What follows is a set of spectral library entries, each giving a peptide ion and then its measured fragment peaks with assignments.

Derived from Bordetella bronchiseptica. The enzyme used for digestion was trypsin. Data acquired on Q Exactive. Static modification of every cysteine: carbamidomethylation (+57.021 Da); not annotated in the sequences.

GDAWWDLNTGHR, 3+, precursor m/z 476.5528
Mz 101.071 Int 6
Mz 102.055 Int 7
Mz 104.397 Int 7
Mz 104.404 Int 6
Mz 110.072 Int 23 "H immonium"
Mz 112.087 Int 4 "R-NH3 immonium"
Mz 116.071 Int 3
Mz 117.057 Int 4
Mz 120.081 Int 28
Mz 127.050 Int 28
Mz 129.066 Int 3
Mz 129.102 Int 6
Mz 130.065 Int 34
Mz 130.086 Int 4
Mz 132.081 Int 22
Mz 133.047 Int 3
Mz 136.076 Int 33
Mz 141.064 Int 3
Mz 143.082 Int 3
Mz 143.118 Int 4
Mz 145.060 Int 10 "a2+"
Mz 147.112 Int 5
Mz 153.065 Int 5
Mz 158.092 Int 4 "y1-NH3+"
Mz 159.091 Int 100 "W immonium"
Mz 170.060 Int 18
Mz 170.092 Int 8
Mz 173.055 Int 15 "b2+"
Mz 173.128 Int 11
Mz 175.119 Int 29 "y1+"
Mz 183.133 Int 3
Mz 183.149 Int 5
Mz 187.086 Int 12
Mz 187.107 Int 16
Mz 197.128 Int 5
Mz 199.180 Int 9
Mz 201.123 Int 13
Mz 202.083 Int 6
Mz 214.097 Int 7
Mz 215.139 Int 10
Mz 218.097 Int 3
Mz 227.173 Int 4
Mz 229.117 Int 6
Mz 230.128 Int 8
Mz 233.163 Int 3
Mz 252.147 Int 3
Mz 258.122 Int 7
Mz 285.087 Int 10
Mz 295.151 Int 5 "y2-NH3+"
Mz 302.113 Int 6
Mz 312.178 Int 14 "y2+"
Mz 352.169 Int 3 "y3-NH3+"
Mz 369.198 Int 10 "y3+"
Mz 373.154 Int 3
Mz 384.165 Int 10
Mz 413.061 Int 3
Mz 417.617 Int 6
Mz 449.238 Int 3
Mz 470.245 Int 12 "y4+"
Mz 520.270 Int 10
Mz 567.261 Int 7 "y5-NH3+"
Mz 584.288 Int 14 "y5+"
Mz 649.312 Int 9
Mz 697.373 Int 18 "y6+"
Mz 698.390 Int 7
Mz 795.378 Int 4 "y7-NH3+"
Mz 796.382 Int 10
Mz 812.401 Int 17 "y7+"
Mz 998.482 Int 5 "y8+"
Mz 1234.004 Int 3
Posterior probability: 99%

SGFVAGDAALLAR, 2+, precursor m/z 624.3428
Mz 101.072 Int 3
Mz 102.150 Int 3
Mz 103.055 Int 5
Mz 110.072 Int 10
Mz 120.081 Int 100 "F immonium"
Mz 129.102 Int 7
Mz 129.561 Int 3
Mz 130.086 Int 6
Mz 130.316 Int 3
Mz 136.076 Int 11
Mz 145.061 Int 7 "b2+"
Mz 147.112 Int 4
Mz 157.133 Int 5 "internal AL-CO"
Mz 171.113 Int 5 "internal VA"
Mz 175.118 Int 19 "y1+"
Mz 181.060 Int 5
Mz 183.113 Int 7
Mz 185.129 Int 6 "internal AL"
Mz 187.145 Int 5
Mz 191.117 Int 5
Mz 201.123 Int 15
Mz 215.470 Int 4
Mz 216.098 Int 3
Mz 219.150 Int 5
Mz 229.118 Int 5
Mz 244.165 Int 9
Mz 245.076 Int 7
Mz 247.108 Int 4
Mz 292.131 Int 22 "b3+"
Mz 304.165 Int 4 "internal GFV"
Mz 357.167 Int 3
Mz 363.203 Int 5
Mz 426.201 Int 4
Mz 466.405 Int 3
Mz 472.199 Int 3
Mz 472.323 Int 5 "y4+"
Mz 543.365 Int 5 "y5+"
Mz 614.396 Int 13 "y6+"
Mz 750.398 Int 5
Mz 786.448 Int 20 "y8+"
Mz 821.436 Int 7
Mz 857.483 Int 25 "y9+"
Mz 956.547 Int 11 "y10+"
Mz 1263.413 Int 4
Posterior probability: 99%